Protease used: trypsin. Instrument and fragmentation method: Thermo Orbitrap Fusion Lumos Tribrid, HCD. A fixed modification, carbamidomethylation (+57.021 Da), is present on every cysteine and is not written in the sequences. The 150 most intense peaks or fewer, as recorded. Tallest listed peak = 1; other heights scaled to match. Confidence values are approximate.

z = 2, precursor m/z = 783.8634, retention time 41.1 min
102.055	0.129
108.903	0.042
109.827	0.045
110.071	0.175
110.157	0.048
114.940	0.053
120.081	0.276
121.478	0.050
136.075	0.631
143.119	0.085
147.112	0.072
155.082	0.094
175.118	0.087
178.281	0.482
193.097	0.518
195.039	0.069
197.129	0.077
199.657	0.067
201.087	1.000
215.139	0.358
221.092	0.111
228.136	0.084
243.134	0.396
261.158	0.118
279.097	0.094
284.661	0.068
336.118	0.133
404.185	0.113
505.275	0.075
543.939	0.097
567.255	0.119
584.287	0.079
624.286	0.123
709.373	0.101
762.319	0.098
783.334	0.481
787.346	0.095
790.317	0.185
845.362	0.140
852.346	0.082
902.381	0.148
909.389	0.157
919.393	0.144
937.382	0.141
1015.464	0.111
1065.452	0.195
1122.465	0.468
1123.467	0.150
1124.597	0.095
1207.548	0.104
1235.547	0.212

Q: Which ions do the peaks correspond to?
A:
b2 +GY 221.092
b3 +D 336.118
b7 790.317
b8 +F 937.382
b9 +Q 1065.452
b10 +G 1122.465
b11 +I 1235.547
y2-H2O 201.087
a2 193.097
a7 762.319
a8 909.389
a11 1207.548
int(GP) 155.082
int(LE-CO) 215.139
int(LE) 243.134
int(YD) 279.097
immonium E 102.055
immonium H 110.071
immonium F 120.081
immonium Y 136.075
b10 13C 1123.467

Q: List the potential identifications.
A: GYDYGPHFQGILEA, probability 0.99

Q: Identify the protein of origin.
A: Fatty acid synthase (FASN, P49327), residues 998 to 1011.

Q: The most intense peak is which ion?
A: The peak at m/z 201.087 comes from y2-H2O, that is, the last 2 residues (EA), charge 1+ after loss of water.